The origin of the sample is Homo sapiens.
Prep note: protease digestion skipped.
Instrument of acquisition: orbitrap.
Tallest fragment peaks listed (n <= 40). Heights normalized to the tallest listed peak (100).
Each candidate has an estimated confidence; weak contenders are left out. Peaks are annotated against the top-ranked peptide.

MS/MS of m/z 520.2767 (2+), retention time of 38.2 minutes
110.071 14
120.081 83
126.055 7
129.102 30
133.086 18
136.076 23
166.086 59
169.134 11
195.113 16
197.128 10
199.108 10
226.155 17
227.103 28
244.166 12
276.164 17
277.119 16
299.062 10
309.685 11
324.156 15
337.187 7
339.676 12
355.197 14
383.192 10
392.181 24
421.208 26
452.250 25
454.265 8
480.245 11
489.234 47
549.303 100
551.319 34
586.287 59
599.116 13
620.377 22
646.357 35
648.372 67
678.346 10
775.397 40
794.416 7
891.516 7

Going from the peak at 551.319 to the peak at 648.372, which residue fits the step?
gap=97.053; residue=proline (P); residue mass=97.053

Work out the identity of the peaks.
mz,ion
166.086,y(1)
392.181,y(3)
489.234,y(4)
586.287,y(5)
197.128,b(2)
454.265,b(4)
551.319,b(5)
276.164,b(5)++
648.372,b(6)
277.119,y(2)-H2O
169.134,a(2)
620.377,a(6)
195.113,internal-PP
199.108,internal-EP-CO
226.155,internal-PK
227.103,internal-EP
324.156,internal-EPP
337.187,internal-PKE-H2O
355.197,internal-PKE
421.208,internal-EPPP
452.250,internal-PKEP
549.303,internal-PKEPP
646.357,internal-PKEPPP
120.081,Imm-F

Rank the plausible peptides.
VPKEPPPEF 0.99

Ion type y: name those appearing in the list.
y1, y3, y4 and y5.

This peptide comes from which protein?
Splicing factor 3A subunit 1 (SF3A1, Q15459), residues 142 to 150.

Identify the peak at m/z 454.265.
m/z 454.265 is labelled b(4), which refers to the first 4 residues (VPKE), charge 1+.

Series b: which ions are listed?
b2, b4, b5 and b6.